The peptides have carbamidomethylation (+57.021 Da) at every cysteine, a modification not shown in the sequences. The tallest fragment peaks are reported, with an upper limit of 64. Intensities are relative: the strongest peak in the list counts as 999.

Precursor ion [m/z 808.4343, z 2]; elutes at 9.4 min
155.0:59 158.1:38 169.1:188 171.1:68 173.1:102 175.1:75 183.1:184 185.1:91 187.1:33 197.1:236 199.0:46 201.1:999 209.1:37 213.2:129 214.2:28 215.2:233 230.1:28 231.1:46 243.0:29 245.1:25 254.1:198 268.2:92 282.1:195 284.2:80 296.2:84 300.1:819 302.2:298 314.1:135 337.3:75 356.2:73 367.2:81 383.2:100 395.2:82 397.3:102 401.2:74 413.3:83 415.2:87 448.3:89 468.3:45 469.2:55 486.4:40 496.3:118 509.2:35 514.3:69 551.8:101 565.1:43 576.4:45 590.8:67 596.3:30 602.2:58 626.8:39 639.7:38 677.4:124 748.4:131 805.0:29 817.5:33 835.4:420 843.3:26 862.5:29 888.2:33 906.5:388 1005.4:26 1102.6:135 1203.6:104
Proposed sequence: EAVITPVASATQSVSR (prob. 99%)
PTMs: none
Elemental formula: C68H118N20O25
Share of listed intensity explained: 58%
Bond coverage: 12 of 15
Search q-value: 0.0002
Peak labels: 201.1 -> b2, 300.1 -> b3, 835.4 -> y8, 906.5 -> y9, 282.1 -> b3-H2O, 183.1 -> b2-H2O, 1102.6 -> y11, 748.4 -> y7, 677.4 -> y6, 496.3 -> b5-H2O, 1203.6 -> y12, 173.1 -> a2, 551.8 -> y11++, 448.3 -> y4, 413.3 -> b4, 395.2 -> b4-H2O, 175.1 -> y1, 514.3 -> b5, 602.2 -> y12++, 576.4 -> y5, 486.4 -> a5, 158.1 -> y1-NH3, 817.5 -> y8-H2O, 1005.4 -> y10, 245.1 -> y2-NH3

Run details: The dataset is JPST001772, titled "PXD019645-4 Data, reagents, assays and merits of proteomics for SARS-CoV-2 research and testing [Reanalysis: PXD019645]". Protease used: trypsin. Instrument of acquisition: Orbitrap Fusion Lumos. Expect fragment mass errors of up to 0.5 m/z.